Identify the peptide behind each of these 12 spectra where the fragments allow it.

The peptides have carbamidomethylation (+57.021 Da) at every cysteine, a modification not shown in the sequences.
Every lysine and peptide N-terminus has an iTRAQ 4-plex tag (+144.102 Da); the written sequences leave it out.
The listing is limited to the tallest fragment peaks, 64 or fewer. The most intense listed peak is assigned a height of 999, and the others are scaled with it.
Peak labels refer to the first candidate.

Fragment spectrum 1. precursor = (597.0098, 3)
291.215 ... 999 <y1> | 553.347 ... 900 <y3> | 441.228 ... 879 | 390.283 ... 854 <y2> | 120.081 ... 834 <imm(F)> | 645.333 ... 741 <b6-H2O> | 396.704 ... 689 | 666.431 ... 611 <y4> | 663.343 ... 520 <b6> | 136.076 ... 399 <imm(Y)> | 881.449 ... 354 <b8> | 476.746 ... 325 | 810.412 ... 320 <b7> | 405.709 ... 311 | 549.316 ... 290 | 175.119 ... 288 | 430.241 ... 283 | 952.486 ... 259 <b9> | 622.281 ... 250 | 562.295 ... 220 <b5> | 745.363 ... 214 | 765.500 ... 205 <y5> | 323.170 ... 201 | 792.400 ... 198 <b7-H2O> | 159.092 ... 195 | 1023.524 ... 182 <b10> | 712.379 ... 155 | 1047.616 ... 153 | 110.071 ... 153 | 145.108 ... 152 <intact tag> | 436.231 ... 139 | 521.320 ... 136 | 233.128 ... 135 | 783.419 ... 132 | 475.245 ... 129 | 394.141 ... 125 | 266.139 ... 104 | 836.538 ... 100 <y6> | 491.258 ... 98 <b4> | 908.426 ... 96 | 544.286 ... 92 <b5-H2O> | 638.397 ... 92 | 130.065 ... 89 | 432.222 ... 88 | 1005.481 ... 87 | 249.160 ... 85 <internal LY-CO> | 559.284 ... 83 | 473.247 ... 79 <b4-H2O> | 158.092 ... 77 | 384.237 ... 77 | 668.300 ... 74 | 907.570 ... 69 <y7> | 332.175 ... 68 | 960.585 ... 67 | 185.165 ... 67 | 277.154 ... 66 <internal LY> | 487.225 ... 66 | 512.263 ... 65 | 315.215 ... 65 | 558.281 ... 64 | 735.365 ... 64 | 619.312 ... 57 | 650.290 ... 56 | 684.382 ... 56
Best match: GSTTATFAAAVLYVK as its M+1 isotope
ID confidence: firm
Residues whose order the peaks leave open: G1-T4

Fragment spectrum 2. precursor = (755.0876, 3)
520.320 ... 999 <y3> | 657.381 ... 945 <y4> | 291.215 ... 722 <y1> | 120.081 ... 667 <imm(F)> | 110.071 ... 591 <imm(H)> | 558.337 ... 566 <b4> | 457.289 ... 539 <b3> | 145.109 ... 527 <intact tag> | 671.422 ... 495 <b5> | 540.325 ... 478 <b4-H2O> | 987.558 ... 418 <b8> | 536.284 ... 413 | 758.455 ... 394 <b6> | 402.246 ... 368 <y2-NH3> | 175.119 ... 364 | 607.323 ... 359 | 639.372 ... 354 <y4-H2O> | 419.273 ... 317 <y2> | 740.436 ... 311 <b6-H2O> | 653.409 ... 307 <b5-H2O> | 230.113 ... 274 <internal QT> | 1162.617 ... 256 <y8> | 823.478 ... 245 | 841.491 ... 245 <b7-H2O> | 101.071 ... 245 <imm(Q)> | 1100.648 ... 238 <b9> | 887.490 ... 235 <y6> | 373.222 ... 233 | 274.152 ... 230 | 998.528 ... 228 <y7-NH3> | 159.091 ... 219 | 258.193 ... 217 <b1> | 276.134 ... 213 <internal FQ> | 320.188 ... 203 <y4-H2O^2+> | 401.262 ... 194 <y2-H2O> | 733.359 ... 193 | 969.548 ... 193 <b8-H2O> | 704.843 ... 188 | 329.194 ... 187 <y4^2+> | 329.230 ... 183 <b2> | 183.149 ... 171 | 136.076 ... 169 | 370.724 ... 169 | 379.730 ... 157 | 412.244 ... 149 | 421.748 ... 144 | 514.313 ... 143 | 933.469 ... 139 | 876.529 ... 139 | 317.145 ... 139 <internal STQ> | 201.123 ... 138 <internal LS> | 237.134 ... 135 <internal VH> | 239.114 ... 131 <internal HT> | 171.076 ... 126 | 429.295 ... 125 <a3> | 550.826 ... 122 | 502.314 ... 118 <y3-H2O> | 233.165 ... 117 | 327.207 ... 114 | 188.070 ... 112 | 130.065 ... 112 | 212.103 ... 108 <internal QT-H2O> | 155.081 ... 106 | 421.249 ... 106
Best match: LAQTLSTQLFQMVHTQK as its M+1 isotope
ID confidence: firm
Residues whose order the peaks leave open: T7-Q8, F10-Q11, M12-V13

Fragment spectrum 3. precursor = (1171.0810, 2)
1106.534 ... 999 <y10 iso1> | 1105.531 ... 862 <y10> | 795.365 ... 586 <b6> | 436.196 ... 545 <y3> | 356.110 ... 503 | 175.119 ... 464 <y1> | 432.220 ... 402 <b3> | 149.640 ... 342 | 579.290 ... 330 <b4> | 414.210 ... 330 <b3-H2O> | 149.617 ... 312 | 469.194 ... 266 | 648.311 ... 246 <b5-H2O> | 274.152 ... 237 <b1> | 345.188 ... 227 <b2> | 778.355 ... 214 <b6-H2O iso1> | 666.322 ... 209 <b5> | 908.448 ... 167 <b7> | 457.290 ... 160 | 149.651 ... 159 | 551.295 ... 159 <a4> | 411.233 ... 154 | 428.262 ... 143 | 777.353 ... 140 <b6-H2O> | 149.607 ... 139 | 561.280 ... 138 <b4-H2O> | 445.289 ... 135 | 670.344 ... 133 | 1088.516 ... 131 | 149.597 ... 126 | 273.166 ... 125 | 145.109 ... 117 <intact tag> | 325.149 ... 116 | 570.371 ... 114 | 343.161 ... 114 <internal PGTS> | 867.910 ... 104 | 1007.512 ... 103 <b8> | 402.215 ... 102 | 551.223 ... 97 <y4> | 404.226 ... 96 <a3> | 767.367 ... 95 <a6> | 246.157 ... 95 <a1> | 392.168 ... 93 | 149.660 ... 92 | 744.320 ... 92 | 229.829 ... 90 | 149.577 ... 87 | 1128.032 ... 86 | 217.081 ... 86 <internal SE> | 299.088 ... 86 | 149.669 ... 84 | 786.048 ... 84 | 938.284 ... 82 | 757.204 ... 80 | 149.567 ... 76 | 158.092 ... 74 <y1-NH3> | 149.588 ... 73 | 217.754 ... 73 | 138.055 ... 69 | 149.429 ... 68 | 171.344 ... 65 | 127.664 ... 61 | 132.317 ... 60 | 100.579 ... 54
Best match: EASFSELVLDPGTSVIDTCR as its M+1 isotope
ID confidence: firm
Residues whose order the peaks leave open: L9-D10, P11-I16, T18-C19

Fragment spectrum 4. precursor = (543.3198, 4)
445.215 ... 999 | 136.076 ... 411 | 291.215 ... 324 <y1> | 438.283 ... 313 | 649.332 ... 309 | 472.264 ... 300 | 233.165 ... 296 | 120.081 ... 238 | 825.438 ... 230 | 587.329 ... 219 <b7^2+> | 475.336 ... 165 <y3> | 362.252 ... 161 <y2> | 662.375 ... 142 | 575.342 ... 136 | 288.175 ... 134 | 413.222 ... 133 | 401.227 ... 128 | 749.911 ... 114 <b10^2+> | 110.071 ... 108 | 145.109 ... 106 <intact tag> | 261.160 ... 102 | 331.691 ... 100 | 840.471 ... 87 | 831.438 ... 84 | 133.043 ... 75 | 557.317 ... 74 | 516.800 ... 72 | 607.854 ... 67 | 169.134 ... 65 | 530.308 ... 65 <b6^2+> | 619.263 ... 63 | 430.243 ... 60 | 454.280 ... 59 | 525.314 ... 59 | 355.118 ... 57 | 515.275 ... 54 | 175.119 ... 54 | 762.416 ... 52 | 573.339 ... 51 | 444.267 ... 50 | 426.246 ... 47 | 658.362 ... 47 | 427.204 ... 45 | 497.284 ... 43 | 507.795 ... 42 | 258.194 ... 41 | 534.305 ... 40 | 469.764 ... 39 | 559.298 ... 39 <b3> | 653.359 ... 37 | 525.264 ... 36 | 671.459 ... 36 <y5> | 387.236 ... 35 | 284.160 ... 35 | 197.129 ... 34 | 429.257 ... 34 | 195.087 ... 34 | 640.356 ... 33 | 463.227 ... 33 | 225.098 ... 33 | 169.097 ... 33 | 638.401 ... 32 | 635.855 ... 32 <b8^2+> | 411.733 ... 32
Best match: WLDLKDNPLDPVLAK as its M+1 isotope
ID confidence: firm
Residues whose order the peaks leave open: W1-D3, L4-D6, L9-D10, P11-V12

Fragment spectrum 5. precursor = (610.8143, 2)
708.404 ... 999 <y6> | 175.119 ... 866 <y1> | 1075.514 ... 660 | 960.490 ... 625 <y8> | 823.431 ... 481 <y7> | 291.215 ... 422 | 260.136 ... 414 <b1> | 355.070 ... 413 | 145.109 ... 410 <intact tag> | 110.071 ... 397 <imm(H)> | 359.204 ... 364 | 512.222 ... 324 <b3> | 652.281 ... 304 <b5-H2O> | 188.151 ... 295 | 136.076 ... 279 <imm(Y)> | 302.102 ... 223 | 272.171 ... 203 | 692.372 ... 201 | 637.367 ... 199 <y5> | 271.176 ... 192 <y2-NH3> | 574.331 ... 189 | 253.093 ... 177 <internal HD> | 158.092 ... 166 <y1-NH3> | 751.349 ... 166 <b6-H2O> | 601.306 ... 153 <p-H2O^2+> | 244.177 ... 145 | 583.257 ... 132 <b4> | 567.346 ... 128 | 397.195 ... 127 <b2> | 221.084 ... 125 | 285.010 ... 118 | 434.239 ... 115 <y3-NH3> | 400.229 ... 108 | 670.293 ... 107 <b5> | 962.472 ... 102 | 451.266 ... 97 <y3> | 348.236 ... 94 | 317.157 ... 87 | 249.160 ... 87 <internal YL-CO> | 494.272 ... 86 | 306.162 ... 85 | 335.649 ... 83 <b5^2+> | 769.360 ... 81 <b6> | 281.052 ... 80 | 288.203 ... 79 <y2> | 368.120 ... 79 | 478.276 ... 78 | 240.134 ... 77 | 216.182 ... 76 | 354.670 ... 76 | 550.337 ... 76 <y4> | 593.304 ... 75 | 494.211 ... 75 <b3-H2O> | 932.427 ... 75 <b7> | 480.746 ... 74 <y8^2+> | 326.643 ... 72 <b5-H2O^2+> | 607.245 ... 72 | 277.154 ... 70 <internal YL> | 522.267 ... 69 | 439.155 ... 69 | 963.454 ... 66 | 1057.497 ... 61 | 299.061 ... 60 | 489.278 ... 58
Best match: DHDASVYLR as its M+1 isotope
ID confidence: firm
Residues whose order the peaks leave open: none

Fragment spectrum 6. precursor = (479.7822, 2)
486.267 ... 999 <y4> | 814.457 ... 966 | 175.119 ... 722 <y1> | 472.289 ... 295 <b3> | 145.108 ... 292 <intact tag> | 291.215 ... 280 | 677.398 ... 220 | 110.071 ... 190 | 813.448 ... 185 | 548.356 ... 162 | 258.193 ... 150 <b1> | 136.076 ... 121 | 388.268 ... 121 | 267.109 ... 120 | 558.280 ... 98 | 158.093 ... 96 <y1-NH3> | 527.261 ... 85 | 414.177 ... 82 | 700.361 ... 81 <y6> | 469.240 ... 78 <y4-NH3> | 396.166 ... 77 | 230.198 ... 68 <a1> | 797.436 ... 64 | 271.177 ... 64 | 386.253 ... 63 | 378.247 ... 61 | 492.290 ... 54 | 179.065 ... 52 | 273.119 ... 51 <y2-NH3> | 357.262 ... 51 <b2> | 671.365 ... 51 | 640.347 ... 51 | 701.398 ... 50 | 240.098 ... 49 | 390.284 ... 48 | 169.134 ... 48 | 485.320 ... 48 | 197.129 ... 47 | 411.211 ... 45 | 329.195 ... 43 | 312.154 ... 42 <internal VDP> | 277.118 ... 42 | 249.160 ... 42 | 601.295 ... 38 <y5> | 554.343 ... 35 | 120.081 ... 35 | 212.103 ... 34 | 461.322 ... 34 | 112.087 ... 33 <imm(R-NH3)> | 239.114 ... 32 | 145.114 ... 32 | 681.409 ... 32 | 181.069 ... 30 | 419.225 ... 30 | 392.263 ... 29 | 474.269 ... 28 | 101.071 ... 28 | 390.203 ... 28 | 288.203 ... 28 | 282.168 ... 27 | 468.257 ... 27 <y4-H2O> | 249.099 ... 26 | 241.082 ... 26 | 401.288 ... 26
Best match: LVDPVDR as its M+1 isotope
ID confidence: good
Residues whose order the peaks leave open: P4-D6

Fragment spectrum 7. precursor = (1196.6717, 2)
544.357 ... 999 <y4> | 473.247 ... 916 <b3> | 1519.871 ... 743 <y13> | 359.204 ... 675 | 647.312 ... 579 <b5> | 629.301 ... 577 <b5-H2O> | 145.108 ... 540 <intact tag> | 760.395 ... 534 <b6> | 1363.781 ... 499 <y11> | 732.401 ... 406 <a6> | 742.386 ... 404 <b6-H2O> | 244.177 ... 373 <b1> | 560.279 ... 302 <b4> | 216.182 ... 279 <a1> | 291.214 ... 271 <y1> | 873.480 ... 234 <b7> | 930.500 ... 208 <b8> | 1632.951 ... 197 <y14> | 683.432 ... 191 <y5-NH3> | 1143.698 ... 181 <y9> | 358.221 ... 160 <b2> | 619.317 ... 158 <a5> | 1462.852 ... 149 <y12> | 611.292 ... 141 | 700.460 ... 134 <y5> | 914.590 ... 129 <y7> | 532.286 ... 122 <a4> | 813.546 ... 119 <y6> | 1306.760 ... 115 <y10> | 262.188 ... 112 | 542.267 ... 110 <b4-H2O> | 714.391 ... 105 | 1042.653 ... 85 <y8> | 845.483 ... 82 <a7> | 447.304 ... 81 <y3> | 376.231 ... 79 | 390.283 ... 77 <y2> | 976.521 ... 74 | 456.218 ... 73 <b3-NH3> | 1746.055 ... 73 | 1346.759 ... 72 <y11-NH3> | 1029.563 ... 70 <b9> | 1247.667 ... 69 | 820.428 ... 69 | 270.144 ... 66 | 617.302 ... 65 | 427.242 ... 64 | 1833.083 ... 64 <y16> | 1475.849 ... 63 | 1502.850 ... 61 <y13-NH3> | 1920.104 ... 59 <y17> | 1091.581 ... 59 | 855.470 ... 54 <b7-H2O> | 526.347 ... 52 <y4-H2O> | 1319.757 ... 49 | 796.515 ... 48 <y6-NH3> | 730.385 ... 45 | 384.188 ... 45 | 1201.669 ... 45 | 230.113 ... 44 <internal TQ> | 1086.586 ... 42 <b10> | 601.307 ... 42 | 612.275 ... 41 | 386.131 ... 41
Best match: VNN(+0.98)SSLIGVGYTQTLRPGVK
ID confidence: fair
Alternative assignments: VN(+0.98)NSSLIGVGYTQTLRPGVK [speculative]
The site of the modification is ambiguous.

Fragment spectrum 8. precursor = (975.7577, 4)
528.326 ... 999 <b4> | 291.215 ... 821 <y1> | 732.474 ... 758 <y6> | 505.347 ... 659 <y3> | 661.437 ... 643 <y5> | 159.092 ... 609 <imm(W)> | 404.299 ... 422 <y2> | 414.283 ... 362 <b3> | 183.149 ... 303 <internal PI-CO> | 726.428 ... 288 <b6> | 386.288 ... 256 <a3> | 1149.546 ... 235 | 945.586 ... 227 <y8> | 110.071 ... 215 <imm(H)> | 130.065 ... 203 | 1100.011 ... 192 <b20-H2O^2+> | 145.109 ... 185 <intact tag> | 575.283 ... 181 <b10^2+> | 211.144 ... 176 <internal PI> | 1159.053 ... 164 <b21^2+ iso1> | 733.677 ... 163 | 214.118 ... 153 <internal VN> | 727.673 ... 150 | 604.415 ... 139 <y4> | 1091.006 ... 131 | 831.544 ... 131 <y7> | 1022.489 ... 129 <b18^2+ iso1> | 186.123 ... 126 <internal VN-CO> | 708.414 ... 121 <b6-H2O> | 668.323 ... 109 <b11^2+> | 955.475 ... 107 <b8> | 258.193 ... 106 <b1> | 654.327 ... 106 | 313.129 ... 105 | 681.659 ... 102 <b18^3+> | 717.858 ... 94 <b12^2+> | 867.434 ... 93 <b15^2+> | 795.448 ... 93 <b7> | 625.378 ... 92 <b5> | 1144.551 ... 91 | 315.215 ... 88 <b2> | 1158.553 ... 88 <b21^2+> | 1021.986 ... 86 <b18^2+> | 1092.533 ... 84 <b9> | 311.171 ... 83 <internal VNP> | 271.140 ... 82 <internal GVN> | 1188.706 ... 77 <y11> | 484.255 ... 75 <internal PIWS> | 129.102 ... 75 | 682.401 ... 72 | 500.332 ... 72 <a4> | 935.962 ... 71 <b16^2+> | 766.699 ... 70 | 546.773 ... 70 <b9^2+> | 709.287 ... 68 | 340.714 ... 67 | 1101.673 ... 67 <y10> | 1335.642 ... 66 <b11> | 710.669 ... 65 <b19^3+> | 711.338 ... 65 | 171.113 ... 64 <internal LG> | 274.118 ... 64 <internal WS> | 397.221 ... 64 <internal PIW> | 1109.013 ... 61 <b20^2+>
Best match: LGVNPTS(-18.01)CHGWVLGEHGDSSVPIWSGVNVAGVTLK
ID confidence: fair
Alternative assignments: LGVNPT(-18.01)SCHGWVLGEHGDSSVPIWSGVNVAGVTLK [speculative]
The site of the modification is ambiguous.

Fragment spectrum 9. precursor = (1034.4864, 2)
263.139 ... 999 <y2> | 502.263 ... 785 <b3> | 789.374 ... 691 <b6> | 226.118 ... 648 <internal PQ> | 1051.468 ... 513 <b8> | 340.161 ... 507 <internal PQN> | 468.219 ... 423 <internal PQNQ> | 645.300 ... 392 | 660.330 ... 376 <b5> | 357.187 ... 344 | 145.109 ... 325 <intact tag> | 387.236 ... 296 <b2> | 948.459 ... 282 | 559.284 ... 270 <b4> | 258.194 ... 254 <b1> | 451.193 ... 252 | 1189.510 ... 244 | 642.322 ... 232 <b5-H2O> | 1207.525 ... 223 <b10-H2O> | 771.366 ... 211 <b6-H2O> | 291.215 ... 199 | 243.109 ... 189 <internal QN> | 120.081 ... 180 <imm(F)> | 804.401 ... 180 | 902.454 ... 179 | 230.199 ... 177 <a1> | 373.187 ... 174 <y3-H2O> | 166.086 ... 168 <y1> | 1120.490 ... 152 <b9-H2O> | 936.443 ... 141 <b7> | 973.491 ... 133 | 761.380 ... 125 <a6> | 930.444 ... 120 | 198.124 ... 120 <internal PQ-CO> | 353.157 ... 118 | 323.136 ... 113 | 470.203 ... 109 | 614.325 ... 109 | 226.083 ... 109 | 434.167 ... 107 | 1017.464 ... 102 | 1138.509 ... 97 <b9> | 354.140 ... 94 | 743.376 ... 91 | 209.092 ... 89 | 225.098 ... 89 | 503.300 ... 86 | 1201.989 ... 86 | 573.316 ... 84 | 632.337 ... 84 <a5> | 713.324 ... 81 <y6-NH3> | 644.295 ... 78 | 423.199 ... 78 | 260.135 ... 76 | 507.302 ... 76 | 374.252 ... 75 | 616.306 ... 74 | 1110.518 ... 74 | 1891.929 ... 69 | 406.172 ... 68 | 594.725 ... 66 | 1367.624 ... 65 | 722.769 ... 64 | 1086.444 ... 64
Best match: LEDGTEFDSSLPQNQPF
ID confidence: firm
Error: +1.3 ppm; Specificity: one end was not made by the enzyme; Residues whose order the peaks leave open: S10-Q15

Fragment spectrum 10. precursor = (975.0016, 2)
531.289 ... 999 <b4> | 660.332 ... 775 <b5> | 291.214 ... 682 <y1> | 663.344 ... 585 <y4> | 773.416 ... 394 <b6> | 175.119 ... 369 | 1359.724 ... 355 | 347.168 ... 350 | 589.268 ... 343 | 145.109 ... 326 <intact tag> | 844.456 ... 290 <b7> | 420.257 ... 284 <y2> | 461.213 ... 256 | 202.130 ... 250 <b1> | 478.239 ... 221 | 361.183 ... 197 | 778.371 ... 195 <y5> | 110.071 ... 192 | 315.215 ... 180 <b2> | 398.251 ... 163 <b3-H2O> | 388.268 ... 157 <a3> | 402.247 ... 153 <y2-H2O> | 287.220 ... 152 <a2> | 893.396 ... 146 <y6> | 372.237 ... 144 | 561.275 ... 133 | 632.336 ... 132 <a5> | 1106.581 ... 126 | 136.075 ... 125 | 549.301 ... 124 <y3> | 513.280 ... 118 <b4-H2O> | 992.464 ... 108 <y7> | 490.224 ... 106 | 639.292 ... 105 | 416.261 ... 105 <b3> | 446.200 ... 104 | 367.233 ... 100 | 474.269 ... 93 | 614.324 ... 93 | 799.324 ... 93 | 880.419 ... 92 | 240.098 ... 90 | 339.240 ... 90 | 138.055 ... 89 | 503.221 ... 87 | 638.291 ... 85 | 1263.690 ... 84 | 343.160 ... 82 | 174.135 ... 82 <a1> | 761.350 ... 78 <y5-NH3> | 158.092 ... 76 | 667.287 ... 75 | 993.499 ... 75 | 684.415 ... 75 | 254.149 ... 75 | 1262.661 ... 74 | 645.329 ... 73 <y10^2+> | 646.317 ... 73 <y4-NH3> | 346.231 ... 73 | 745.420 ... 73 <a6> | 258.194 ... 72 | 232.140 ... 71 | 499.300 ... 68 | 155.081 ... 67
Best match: GLTDELALVDN(+0.98)NEEK
ID confidence: firm
Error: +0.3 ppm; Residues whose order the peaks leave open: none

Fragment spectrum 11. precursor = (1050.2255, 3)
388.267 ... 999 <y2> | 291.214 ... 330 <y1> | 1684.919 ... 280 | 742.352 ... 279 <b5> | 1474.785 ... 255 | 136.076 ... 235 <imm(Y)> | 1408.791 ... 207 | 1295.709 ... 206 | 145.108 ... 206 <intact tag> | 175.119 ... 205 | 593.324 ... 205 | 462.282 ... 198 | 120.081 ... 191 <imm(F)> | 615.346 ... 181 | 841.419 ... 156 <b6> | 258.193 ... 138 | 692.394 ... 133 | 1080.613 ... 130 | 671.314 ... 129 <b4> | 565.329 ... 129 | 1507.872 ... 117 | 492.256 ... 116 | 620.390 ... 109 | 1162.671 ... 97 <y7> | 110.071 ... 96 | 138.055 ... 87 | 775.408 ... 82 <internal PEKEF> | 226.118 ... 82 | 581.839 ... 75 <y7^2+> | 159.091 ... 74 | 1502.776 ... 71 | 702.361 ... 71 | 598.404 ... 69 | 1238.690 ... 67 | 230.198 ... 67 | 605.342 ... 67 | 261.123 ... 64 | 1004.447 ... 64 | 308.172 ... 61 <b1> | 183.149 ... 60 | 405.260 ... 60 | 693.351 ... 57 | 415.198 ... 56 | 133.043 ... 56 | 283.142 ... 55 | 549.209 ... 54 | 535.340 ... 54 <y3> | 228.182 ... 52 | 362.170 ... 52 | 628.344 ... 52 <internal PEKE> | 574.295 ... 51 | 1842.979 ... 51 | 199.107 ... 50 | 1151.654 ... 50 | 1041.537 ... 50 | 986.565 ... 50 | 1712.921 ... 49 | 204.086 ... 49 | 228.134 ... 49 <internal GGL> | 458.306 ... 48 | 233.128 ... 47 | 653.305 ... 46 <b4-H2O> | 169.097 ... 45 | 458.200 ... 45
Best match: YFSEAVVEGLASDGGLFVPEKEFPK as its M+1 isotope
ID confidence: good
Residues whose order the peaks leave open: F2-E4, V7-V18, P19-E22

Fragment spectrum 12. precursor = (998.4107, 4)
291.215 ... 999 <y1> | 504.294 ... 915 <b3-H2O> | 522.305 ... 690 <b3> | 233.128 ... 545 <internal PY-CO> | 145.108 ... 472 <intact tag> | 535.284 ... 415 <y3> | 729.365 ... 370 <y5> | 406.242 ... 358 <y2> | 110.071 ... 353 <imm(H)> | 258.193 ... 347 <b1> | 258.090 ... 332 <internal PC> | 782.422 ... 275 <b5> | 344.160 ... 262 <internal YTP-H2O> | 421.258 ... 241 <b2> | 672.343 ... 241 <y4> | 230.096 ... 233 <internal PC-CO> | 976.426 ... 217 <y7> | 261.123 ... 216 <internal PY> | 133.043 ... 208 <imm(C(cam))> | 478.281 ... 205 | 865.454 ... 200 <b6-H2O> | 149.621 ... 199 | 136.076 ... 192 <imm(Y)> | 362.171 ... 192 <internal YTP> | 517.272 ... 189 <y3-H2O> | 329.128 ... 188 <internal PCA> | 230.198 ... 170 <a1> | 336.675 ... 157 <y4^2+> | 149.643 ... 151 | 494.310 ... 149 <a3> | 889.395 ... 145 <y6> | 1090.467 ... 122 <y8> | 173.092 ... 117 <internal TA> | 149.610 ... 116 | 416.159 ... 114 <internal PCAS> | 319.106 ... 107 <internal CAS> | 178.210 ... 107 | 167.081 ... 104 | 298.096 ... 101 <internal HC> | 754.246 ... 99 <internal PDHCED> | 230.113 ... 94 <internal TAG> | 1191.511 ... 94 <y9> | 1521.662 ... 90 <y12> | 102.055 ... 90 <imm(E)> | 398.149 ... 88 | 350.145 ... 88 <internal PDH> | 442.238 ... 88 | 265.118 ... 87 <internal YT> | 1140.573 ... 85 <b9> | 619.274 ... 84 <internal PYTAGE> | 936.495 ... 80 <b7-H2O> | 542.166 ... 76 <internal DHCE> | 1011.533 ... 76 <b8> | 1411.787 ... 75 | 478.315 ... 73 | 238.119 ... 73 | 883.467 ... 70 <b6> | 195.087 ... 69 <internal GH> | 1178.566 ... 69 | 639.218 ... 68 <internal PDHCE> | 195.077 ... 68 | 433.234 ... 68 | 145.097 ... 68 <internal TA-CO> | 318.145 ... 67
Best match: LYTPYTAGEPCASCPDHCEDGLCTNSCGHEDK as its M+1 isotope
ID confidence: firm
Residues whose order the peaks leave open: P4-Y5, A7-G8, P10-D20, G21-C23

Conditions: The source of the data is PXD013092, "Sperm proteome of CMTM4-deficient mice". In terms of species, the sample is from Mus musculus. Conditions of this sample: material: sperm; itraq mix: Cmtm4 knockout and wild type. The proteins had been digested by trypsin. Instrument = Q Exactive.